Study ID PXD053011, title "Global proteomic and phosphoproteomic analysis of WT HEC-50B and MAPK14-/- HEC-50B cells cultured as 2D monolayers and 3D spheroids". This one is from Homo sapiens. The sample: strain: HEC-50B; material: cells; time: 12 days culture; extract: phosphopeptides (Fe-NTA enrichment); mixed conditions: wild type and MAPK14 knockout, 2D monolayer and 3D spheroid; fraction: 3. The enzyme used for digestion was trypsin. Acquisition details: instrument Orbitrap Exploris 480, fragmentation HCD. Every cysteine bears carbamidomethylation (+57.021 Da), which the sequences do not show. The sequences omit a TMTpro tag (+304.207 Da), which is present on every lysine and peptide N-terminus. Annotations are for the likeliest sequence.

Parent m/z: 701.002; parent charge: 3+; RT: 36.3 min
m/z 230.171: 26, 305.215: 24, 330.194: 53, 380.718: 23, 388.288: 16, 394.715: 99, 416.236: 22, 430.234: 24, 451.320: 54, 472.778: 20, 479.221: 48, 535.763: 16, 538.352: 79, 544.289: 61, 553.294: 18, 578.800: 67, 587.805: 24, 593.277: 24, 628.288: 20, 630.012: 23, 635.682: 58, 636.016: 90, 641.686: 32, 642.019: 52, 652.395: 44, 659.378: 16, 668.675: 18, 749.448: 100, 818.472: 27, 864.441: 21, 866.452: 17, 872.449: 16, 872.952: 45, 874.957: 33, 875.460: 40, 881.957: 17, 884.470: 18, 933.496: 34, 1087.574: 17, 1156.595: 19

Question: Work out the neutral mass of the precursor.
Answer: 2099.984 Da, i.e. (m/z − 1.00728) × 3.

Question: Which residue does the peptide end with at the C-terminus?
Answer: Lysine, K.

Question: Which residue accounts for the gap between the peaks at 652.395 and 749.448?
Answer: The interval measures 97.053 and matches proline (P), residue mass 97.053.

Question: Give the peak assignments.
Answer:
cleaved tag	305.215
b3-H3PO4++	330.194
b4-H3PO4++	394.715
b5-H3PO4++	430.234
y1	451.320
b5++	479.221
b6++	535.763
y2	538.352
b7-H3PO4++	544.289
b7++	593.277
y3	652.395
b3-H3PO4	659.378
y4	749.448
y5-H3PO4	818.472
y6-H3PO4	933.496
b7-H3PO4	1087.574

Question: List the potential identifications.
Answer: RES[+79.9663]EALDS[+79.9663]PNSK (very strong)